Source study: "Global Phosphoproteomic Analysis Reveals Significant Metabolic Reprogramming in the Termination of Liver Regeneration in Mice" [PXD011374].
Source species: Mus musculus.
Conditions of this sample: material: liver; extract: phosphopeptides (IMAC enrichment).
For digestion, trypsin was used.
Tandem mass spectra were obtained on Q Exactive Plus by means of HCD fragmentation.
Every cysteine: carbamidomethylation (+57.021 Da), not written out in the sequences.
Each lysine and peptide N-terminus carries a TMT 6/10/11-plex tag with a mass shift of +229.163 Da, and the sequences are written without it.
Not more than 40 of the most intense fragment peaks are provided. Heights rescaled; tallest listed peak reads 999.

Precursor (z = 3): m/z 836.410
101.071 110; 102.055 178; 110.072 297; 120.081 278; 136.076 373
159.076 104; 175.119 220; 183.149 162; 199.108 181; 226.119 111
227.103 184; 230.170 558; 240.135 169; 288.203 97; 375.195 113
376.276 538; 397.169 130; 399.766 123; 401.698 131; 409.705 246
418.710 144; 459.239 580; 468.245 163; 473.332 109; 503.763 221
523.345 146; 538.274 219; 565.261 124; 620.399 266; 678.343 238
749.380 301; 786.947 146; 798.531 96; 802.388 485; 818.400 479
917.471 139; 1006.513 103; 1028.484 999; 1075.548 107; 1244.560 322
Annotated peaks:
imm Q	101.071
imm E	102.055
y1	175.119
tag ion	230.170
y2	288.203
b1	397.169
y6++	401.698
b3	565.261
b4	678.343
b5	749.380
y6	802.388
b6-H2O	818.400
b7-H2O	917.471
b8	1006.513
y8	1028.484
b9-H2O	1075.548
y10	1244.560
Possible peptides:
#1 S[+79.9663]PALASVASAVSEPEPQCELR (near certain, 99%)
PTMs: phosphorylation on S1
Calculated monoisotopic mass: 2506.1978 Da
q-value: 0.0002
Taxon: Mus musculus
Neutral mass: 2506.208 Da
Residues the ladder does not order: P2-A3, S6-A8, S9-V11, S12-E13, P14-E15, P16-E19